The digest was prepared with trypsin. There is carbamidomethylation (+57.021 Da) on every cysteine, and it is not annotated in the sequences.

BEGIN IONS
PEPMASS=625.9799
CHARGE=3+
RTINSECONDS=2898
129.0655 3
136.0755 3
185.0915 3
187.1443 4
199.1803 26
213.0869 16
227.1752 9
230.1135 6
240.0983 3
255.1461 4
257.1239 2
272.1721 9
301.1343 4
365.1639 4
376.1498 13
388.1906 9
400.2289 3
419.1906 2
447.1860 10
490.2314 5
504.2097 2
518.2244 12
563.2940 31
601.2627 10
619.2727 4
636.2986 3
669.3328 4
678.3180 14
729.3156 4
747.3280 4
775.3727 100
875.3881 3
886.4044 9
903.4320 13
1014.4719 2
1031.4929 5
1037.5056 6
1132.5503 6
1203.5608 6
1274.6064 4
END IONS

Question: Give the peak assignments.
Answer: 272.17 = y2 +PR; 400.23 = y3 +Q; 563.29 = y4 +Y; 678.32 = y5 +D; 775.37 = y6 +P; 388.19 = y6^2; 903.43 = y7 +Q; 1031.49 = y8 +Q; 1132.55 = y9 +T; 1203.56 = y10 +A; 1274.61 = y11 +A; 227.18 = b2 +LL; 255.15 = y2-NH3; 886.40 = y7-NH3; 1014.47 = y8-NH3; 199.18 = a2; 185.09 = int. PD-CO; 213.09 = int. PD; 230.11 = int. TQ; 257.12 = int. QQ; 376.15 = int. PDY; 447.19 = int. PDYA; 504.21 = int. QPDY; 518.22 = int. PDYAA; 601.26 = int. PDYQP; 619.27 = int. PDYAAT; 136.08 = imm Y

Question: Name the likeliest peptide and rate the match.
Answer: LLPDYAATQQPDYQPR
Reliability: very high
Alternatives: none